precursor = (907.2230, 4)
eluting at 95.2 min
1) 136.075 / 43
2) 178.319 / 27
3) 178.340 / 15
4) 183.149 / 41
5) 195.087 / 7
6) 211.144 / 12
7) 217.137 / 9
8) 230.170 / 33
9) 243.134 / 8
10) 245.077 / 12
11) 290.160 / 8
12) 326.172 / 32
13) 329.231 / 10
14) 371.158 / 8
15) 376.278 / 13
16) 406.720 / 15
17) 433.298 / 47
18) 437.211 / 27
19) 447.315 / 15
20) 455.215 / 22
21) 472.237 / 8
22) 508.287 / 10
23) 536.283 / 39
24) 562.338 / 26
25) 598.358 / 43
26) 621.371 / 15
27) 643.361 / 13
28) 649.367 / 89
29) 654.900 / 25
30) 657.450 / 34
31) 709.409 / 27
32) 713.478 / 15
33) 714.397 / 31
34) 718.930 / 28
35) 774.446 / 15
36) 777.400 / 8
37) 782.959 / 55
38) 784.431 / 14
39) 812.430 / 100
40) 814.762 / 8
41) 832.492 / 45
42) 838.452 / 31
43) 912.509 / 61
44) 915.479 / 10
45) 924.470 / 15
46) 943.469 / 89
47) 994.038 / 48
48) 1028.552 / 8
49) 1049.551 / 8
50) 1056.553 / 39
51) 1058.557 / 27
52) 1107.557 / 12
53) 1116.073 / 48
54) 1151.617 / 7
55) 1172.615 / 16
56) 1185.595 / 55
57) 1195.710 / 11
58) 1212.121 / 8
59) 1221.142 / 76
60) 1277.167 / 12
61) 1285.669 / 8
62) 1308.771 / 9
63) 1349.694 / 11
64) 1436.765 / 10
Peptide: HGLEVIYMIEPIDEYC[Carbamidomethyl]VQQLK[TMT6plex]EFEGK[TMT6plex]
How sure: 0.99
Formula: C159[13C]8H259N35[15N]2O48S2 | Monoisotopic mass: 3624.8614 Da | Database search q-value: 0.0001 | Observed mass: 3624.863 Da | Order not fixed by the main ion series: H1-G2, L3-E4
Annotated peaks: 376.278 y1; 433.298 y2; 562.338 y3; 709.409 y4; 838.452 y5; 1195.710 y6; 598.358 y6^2; 654.900 y7^2; 718.930 y8^2; 782.959 y9^2; 832.492 y10^2; 912.509 y11^2; 994.038 y12^2; 1058.557 y13^2; 1116.073 y14^2; 1172.615 y15^2; 1221.142 y16^2; 1285.669 y17^2; 195.087 b2; 437.211 b4; 536.283 b5; 649.367 b6; 812.430 b7; 406.720 b7^2; 943.469 b8; 472.237 b8^2; 1056.553 b9; 1185.595 b10; 774.446 y9-NH3^2; 1049.551 y13-H2O^2; 1107.557 y14-NH3^2; 290.160 b3-H2O; 508.287 a5; 621.371 a6; 784.431 a7; 915.479 a8; 183.149 internal-PI-CO; 211.144 internal-PI; 243.134 internal-LE; 245.077 internal-DE; 326.172 internal-PID; 455.215 internal-EPID; 136.075 immonium Y; 230.170 tag ion

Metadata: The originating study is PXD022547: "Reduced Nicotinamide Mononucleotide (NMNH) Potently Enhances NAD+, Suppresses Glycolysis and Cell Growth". The sample material stems from Homo sapiens. Proteins were cut into peptides with trypsin. Note that the data were acquired on Orbitrap Fusion Lumos with HCD fragmentation.